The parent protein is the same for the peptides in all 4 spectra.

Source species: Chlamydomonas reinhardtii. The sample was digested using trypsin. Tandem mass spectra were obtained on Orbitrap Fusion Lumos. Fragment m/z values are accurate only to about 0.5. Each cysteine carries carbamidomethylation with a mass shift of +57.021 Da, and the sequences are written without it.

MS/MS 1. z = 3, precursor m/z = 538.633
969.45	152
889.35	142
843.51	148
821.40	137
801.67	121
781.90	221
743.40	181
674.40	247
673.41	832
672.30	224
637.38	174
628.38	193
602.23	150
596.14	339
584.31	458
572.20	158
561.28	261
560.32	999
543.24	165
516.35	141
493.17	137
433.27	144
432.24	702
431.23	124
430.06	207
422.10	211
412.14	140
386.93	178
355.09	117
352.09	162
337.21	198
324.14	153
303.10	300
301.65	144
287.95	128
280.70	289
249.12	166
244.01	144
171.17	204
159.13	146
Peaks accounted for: y3 +AGR 303.10 | y4 +E 432.24 | y5 +K 560.32 | y6 +I 673.41 | y7(2+) +V 386.93 | y8 +A 843.51 | b4 430.06 | b6 +EI 672.30 | y5-NH3 543.24 | b4-H2O 412.14 | a2 159.13 | y8(2+) or b8(2+) 422.10 | y11-H2O(2+) or y11-NH3(2+) 584.31 | y4+i 433.27 | y5+i 561.28 | y6+i 674.40
Likeliest peptide: DADKEIVAVIKEAGR (prob. 99%)

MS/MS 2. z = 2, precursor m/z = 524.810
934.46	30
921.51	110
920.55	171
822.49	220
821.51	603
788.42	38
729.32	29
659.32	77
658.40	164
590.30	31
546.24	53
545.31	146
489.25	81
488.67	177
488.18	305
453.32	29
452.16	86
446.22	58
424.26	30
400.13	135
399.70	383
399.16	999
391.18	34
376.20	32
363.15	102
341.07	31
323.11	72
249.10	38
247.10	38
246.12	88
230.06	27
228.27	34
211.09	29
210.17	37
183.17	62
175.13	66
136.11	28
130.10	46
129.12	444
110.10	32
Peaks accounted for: y1 +R 175.13 | y2 +A 246.12 | y4 +AE 446.22 | y5 +V 545.31 | y6 +I 658.40 | y7 +Y 821.51 | y8 +V 920.55 | b2 +KV 228.27 | b3 +Y 391.18 | b2-H2O 210.17 | a3 363.15 | Imm-Y 136.11 | y5+i 546.24 | y6+i 659.32 | y7+i 822.49 | y8+i 921.51
Likeliest peptide: KVYIVAEAR (prob. 99%)

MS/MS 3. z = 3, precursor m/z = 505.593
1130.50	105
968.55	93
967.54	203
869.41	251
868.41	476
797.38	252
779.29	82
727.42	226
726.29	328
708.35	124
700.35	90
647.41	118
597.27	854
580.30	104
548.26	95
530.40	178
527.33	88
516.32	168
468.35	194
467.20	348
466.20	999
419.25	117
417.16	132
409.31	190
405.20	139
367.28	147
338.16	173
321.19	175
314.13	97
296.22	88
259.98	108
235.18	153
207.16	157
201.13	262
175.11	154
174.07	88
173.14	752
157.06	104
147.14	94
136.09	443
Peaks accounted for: y1 +R 175.11 | y2 +Y 338.16 | y3 +A 409.31 | y4 +G 466.20 | y5 +M 597.27 | y6 +E 726.29 | y7 +A 797.38 | y8 +A 868.41 | y9 +V 967.54 | y10 +Y 1130.50 | b2 +SL 201.13 | b3 +I 314.13 | b5 +AY 548.26 | b6 +V 647.41 | y1-H2O 157.06 | y2-NH3 321.19 | y6-H2O 708.35 | b3-H2O 296.22 | b4-H2O 367.28 | b5-H2O 530.40 | b10-H2O(2+) 516.32 | a2 173.14 | y5-NH3 or b12-H2O(2+) 580.30 | Imm-Y 136.09 | y4+i 467.20 | y8+i 869.41 | y9+i 968.55
Likeliest peptide: SLIAYVAAEMGAYR (prob. 99%)

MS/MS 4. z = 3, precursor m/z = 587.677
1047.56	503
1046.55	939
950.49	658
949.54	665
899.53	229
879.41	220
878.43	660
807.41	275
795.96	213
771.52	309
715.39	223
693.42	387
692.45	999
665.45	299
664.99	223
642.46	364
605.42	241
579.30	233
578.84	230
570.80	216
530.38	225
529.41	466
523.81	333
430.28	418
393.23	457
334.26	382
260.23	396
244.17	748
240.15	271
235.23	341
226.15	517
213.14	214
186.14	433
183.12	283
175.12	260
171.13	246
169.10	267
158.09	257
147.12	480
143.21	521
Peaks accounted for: y1 +K 147.12 | y2 +I 260.23 | y4 +AV 430.28 | y5 +V 529.41 | y6 +I 642.46 | y7 +E 771.52 | y8 +K 899.53 | y12(2+) 664.99 | y14(2+) +YV 795.96 | b2 +GL 171.13 | b3 +Y 334.26 | a2 143.21
Likeliest peptide: GLYVKDADKEIVAVIK (prob. 99%)

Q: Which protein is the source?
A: isoleucine--tRNA ligase (CHLRE_16g651750v5, A8J9F3).

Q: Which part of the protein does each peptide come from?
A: KVYIVAEAR (258-266), GLYVKDADKEIVAVIK (390-405), DADKEIVAVIKEAGR (395-409), SLIAYVAAEMGAYR (726-739).

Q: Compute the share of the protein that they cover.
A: 4%, that is 43 of 1177 residues.